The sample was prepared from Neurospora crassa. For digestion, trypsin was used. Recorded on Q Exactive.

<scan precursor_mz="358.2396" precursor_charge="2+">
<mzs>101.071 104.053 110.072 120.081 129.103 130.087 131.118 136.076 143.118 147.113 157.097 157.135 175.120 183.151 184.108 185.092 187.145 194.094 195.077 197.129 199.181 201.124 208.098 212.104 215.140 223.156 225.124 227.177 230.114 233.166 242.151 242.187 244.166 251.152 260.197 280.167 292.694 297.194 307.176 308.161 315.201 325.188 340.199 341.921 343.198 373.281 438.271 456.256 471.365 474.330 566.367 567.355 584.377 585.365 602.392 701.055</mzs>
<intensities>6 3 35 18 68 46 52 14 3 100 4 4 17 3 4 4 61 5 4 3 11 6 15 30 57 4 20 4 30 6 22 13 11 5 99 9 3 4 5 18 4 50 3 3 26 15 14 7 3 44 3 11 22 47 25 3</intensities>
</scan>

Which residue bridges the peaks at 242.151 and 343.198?
The two peaks differ by 101.047; this matches threonine (T), residue mass 101.048.

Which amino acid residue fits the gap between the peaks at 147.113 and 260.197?
The gap amounts to 113.084; the matching residue is leucine or isoleucine (L/I) at residue mass 113.084.

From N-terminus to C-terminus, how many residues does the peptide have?
The peptide has 7 residues.

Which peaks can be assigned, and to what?
147.113 y1 +K | 260.197 y2 +I | 373.281 y3 +L | 474.330 y4 +T | 242.151 b3 +ALG | 343.198 b4 +T | 129.103 y1-H2O | 130.087 y1-NH3 | 242.187 y2-H2O | 325.188 b4-H2O | 438.271 b5-H2O | 157.135 a2 | 315.201 a4

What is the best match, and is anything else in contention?
ALGTLIK
Assignment confidence: 85%

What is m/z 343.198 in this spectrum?
You are looking at b4 at m/z 343.198, which corresponds to the first 4 residues (ALGT), charge 1+.

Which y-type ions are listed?
y1, y2, y3 and y4.

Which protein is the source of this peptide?
eIF-2-alpha kinase activator GCN1 (NCU05803, Q7S5P0), residues 2364 to 2370.